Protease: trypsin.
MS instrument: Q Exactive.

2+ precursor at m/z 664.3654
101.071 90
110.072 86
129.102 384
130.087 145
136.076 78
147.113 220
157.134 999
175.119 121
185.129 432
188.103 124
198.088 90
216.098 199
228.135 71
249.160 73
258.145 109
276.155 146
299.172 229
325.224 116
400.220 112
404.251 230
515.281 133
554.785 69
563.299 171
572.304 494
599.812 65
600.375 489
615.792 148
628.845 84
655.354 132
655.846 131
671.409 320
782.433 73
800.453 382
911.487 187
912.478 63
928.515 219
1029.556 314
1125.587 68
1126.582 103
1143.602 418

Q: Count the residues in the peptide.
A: The peptide has 12 residues.

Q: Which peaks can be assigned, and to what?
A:
- Imm-Q, 101.071
- y1-H2O, 129.102
- y1-NH3, 130.087
- y1, 147.113
- a2, 157.134
- b2, 185.129
- internal NT-CO, 188.103
- internal NT-H2O, 198.088
- internal NT, 216.098
- internal IN, 228.135
- y2-H2O, 258.145
- y2, 276.155
- b3, 299.172
- internal PVK, 325.224
- b4, 400.220
- y3, 404.251
- y9^2+, 515.281
- y10-H2O^2+, 563.299
- y10^2+, 572.304
- y5, 600.375
- y11^2+, 628.845
- precursor-H2O^2+, 655.354
- precursor-NH3^2+, 655.846
- y6, 671.409
- y7, 800.453
- y8-NH3, 911.487
- y8, 928.515
- y9, 1029.556
- y10-H2O, 1125.587
- y10-NH3, 1126.582
- y10, 1143.602

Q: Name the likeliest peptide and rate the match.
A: AINTQEAPVKEK
Est. probability: 0.99

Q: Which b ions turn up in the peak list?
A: b2, b3 and b4.